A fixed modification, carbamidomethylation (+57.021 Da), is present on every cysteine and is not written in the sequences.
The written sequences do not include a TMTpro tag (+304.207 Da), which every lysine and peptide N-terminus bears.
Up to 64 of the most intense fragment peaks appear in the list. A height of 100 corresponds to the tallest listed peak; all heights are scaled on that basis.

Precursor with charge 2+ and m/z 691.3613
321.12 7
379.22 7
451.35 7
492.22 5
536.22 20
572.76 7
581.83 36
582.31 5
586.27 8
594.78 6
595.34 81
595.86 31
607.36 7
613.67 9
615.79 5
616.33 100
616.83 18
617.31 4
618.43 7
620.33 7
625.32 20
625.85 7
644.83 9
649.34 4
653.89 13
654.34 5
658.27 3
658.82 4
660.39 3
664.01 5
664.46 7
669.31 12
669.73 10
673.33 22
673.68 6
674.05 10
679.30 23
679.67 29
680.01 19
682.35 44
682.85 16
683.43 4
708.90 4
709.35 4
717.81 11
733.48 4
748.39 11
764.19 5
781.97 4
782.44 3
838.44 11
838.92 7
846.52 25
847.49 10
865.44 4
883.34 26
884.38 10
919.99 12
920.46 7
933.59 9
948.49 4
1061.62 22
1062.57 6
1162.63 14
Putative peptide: ELADLSQTSN 0.99
Formula: C51[13C]7H97N13[15N]2O23
Calculated monoisotopic mass: 1380.7057 Da
Cleavages seen: 7 of 9
Source protein: Alpha-1-antitrypsin (LOC701220, A0A5F8ANV5)
Location: 67-76
Taxon: Macaca mulatta
Precursor neutral mass: 1380.708 Da
Specificity: one end was not made by the enzyme
Fragment ions:
| m/z | ion |
|---|---|
| 321.12 | y3 |
| 536.22 | y5 |
| 649.34 | y6 |
| 948.49 | y9 |
| 618.43 | b3 |
| 733.48 | b4 |
| 846.52 | b5 |
| 933.59 | b6 |
| 1061.62 | b7 |
| 1162.63 | b8 |
| 682.35 | prec-H2O(2+) |
| 847.49 | b5+i |
| 1062.57 | b7+i |

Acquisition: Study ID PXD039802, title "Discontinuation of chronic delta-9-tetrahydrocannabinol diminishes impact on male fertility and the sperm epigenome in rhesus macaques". Source species: Macaca mulatta. Digestion of the proteins employed trypsin. The instrument was Orbitrap Fusion. Fragment tolerance: 0.5 m/z.